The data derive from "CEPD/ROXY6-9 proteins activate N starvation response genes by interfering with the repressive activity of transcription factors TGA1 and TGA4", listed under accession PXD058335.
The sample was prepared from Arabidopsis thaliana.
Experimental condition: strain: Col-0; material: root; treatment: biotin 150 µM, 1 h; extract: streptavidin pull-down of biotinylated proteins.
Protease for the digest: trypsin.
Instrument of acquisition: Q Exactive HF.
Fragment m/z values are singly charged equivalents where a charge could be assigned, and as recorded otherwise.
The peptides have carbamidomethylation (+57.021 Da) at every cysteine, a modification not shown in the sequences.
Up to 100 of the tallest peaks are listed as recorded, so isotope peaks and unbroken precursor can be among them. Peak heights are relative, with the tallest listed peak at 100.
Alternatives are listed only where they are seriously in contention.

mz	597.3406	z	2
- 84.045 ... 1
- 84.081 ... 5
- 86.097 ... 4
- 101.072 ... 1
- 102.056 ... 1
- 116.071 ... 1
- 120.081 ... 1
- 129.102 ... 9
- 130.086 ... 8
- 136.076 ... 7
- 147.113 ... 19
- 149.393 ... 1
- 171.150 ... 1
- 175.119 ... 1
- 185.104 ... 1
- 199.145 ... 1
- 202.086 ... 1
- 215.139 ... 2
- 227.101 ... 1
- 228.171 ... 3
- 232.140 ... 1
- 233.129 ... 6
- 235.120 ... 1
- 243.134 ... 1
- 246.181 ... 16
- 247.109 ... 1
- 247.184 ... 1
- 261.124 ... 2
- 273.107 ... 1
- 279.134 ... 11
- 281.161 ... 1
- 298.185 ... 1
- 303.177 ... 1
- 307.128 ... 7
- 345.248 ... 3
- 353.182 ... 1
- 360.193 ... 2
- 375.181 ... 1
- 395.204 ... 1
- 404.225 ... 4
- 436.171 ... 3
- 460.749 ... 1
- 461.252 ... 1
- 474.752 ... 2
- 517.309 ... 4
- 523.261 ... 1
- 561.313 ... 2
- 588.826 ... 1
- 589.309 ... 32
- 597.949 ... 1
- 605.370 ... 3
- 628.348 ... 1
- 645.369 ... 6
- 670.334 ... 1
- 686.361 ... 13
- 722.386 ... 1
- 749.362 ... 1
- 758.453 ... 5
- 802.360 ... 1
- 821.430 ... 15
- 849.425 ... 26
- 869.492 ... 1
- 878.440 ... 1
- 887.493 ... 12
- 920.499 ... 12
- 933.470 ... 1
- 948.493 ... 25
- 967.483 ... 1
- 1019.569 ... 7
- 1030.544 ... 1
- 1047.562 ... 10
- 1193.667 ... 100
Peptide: (+27.99)-RLYQPYVVK
Reliability: fair, 75%
Lower-ranked matches: nothing close
Labelled peaks: 147.113 = y1, 246.181 = y2, 345.248 = y3, 605.370 = y5, 185.104 = b1, 298.185 = b2, 461.252 = b3, 589.309 = b4, 686.361 = b5, 849.425 = b6, 948.493 = b7, 474.752 = b7^2, 1047.562 = b8, 129.102 = y1-H2O, 130.086 = y1-NH3, 228.171 = y2-H2O, 281.161 = b2-NH3, 1030.544 = b8-NH3, 561.313 = a4, 821.430 = a6, 920.499 = a7, 1019.569 = a8, 588.826 = precursor-NH3^2, 1193.667 = precursor, 171.150 = int VV-CO, 199.145 = int VV, 233.129 = int PY-CO, 261.124 = int PY, 360.193 = int PYV, 84.045 = immonium Q-NH3, 84.081 = immonium K-NH3, 86.097 = immonium L/I, 101.072 = immonium Q, 136.076 = immonium Y, 247.184 = y2 iso1